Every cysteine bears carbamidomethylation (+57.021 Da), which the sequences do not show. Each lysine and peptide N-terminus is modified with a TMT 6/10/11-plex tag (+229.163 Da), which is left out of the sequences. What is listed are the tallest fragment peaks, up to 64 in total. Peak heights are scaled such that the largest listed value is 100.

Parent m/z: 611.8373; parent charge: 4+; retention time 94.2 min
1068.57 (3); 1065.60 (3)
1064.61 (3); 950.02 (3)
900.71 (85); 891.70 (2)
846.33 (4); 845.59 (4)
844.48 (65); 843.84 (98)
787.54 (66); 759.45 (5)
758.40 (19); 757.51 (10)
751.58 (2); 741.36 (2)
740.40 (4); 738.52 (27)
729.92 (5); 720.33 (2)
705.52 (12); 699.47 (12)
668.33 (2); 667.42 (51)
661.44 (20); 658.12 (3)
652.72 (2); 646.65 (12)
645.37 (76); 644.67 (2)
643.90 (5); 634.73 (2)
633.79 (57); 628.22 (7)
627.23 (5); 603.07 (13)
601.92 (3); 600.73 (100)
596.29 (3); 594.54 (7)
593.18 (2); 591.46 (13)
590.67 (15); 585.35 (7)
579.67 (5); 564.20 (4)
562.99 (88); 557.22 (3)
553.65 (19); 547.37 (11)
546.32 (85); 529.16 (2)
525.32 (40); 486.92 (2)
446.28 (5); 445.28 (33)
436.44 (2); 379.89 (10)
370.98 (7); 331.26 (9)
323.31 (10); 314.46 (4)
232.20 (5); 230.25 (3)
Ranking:
1. M(+15.99)IPHHVQVVGDDLLVTNVGR (prob. 99%)
Elemental formula: C104[13C]4H179N30[15N]O31S | Mass error: -0.3 ppm | Share of listed intensity explained: 78% | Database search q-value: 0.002 | Neutral mass: 2443.320 Da | Order not shown by the fragments: M1-V8, G10-D11
What each peak is:
1068.57 (3) (n/a); 1065.60 (3) (n/a)
1064.61 (3) (n/a); 950.02 (3) (b15^2)
900.71 (85) (b14^2); 891.70 (2) (n/a)
846.33 (4) (n/a); 845.59 (4) (n/a)
844.48 (65) (n/a); 843.84 (98) (b13^2)
787.54 (66) (b12^2); 759.45 (5) (y7 iso1)
758.40 (19) (y7); 757.51 (10) (b19^3)
751.58 (2) (n/a); 741.36 (2) (y7-H2O iso1)
740.40 (4) (y7-H2O); 738.52 (27) (b18^3)
729.92 (5) (b11^2); 720.33 (2) (n/a)
705.52 (12) (b17^3); 699.47 (12) (n/a)
668.33 (2) (n/a); 667.42 (51) (b16^3)
661.44 (20) (n/a); 658.12 (3) (n/a)
652.72 (2) (n/a); 646.65 (12) (n/a)
645.37 (76) (y6); 644.67 (2) (n/a)
643.90 (5) (b9^2); 634.73 (2) (n/a)
633.79 (57) (b15^3); 628.22 (7) (n/a)
627.23 (5) (n/a); 603.07 (13) (n/a)
601.92 (3) (n/a); 600.73 (100) (b14^3)
596.29 (3) (n/a); 594.54 (7) (b8^2)
593.18 (2) (n/a); 591.46 (13) (n/a)
590.67 (15) (n/a); 585.35 (7) (n/a)
579.67 (5) (n/a); 564.20 (4) (n/a)
562.99 (88) (b13^3); 557.22 (3) (n/a)
553.65 (19) (n/a); 547.37 (11) (y5 iso1)
546.32 (85) (y5); 529.16 (2) (n/a)
525.32 (40) (b12^3); 486.92 (2) (n/a)
446.28 (5) (y4 iso1); 445.28 (33) (y4)
436.44 (2) (n/a); 379.89 (10) (y7^2)
370.98 (7) (n/a); 331.26 (9) (y3)
323.31 (10) (y6^2); 314.46 (4) (n/a)
232.20 (5) (y2); 230.25 (3) (n/a)

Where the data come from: The sample comes from Paratrimastix pyriformis. Sample details: material: cells; tmt channels: differential centrifugation subcellular fractions (LOPIT). The proteins were cleaved with trypsin. The instrument was Orbitrap Fusion, and the fragmentation method was CID. Expect fragment mass errors of up to 0.5 m/z.